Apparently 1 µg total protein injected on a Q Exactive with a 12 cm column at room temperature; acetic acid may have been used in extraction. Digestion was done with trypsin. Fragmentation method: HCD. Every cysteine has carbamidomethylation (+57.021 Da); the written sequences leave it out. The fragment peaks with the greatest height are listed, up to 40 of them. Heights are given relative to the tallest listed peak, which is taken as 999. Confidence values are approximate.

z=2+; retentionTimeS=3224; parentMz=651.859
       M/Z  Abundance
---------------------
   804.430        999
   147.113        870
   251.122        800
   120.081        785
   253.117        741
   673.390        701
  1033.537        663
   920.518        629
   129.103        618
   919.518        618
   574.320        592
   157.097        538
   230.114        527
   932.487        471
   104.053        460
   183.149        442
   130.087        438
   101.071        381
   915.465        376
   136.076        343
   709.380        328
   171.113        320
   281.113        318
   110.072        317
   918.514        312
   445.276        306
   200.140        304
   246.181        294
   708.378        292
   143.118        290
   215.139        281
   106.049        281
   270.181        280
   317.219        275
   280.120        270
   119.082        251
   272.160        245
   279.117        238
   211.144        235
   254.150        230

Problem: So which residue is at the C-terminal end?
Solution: Lysine, K.

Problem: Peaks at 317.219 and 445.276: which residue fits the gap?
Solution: Observed difference: 128.057. Matching residue: glutamine (Q). Residue mass: 128.059.

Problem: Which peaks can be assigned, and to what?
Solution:
804.430: y7+
147.113: y1+
673.390: y6+
1033.537: y9+
129.103: a2+
574.320: y5+
157.097: b2+
230.114: TQ internal
932.487: y8+
104.053: imm M
130.087: y1-NH3+
101.071: imm Q
915.465: y8-NH3+
171.113: GL internal
445.276: y4+
246.181: y2+
143.118: GL-CO internal
215.139: LT internal
270.181: b3+
317.219: y3+
272.160: GLT internal
254.150: GLT-H2O internal

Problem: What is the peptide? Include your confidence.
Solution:
1. VGLTQMVEQAVK (prob. 0.99)

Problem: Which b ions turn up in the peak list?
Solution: b2 and b3.

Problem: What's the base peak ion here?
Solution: m/z 804.430 represents y7+, namely the last 7 residues (MVEQAVK), charge 1+.

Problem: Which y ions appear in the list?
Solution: y1, y2, y3, y4, y5, y6, y7, y8 and y9.